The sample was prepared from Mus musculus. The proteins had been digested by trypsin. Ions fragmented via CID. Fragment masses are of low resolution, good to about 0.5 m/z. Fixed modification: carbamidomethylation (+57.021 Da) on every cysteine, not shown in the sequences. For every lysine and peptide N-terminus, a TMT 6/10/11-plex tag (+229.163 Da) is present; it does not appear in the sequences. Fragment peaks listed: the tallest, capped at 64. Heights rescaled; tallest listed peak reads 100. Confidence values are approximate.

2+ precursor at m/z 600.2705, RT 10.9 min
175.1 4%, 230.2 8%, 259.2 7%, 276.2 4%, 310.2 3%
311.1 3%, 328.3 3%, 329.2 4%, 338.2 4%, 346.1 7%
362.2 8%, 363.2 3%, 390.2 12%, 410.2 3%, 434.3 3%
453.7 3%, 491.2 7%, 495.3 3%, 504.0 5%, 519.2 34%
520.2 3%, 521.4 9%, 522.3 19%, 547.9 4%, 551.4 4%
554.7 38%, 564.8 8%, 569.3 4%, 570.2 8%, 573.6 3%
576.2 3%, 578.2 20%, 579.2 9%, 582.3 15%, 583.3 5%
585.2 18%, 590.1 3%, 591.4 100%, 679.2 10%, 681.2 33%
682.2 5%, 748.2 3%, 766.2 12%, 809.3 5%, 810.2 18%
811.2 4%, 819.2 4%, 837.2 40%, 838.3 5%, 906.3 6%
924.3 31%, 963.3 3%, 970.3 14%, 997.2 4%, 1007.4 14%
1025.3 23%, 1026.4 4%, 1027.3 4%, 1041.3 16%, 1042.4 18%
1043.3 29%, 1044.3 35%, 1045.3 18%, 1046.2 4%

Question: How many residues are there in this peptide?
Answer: A total of 8 residues.

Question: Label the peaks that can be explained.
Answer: 175.1 [y1], 276.2 [y2], 346.1 [y3-NH3], 362.2 [a1], 390.2 [b1], 434.3 [y4], 491.2 [a2], 519.2 [b2], 520.2 [b2 13C], 591.4 [prec-H2O++], 679.2 [b3], 681.2 [y6], 682.2 [y6 13C], 748.2 [b4-H2O], 766.2 [b4], 809.3 [a5], 810.2 [y7], 811.2 [y7 13C], 819.2 [b5-H2O], 837.2 [b5], 838.3 [b5 13C], 906.3 [b6-H2O], 924.3 [b6], 1007.4 [b7-H2O], 1025.3 [b7], 1026.4 [b7 13C]

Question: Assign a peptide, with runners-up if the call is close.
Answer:
1) CECSASTR	99%

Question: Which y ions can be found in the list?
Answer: y1, y2, y4, y6 and y7.

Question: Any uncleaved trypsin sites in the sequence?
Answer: No.

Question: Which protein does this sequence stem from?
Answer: Leucine-rich repeat and immunoglobulin-like domain-containing nogo receptor-interacting protein 3 (Lingo3, Q6GQU6), residues 28 to 35.

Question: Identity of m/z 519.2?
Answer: m/z 519.2 = b2; the first 2 residues (CE), charge 1+.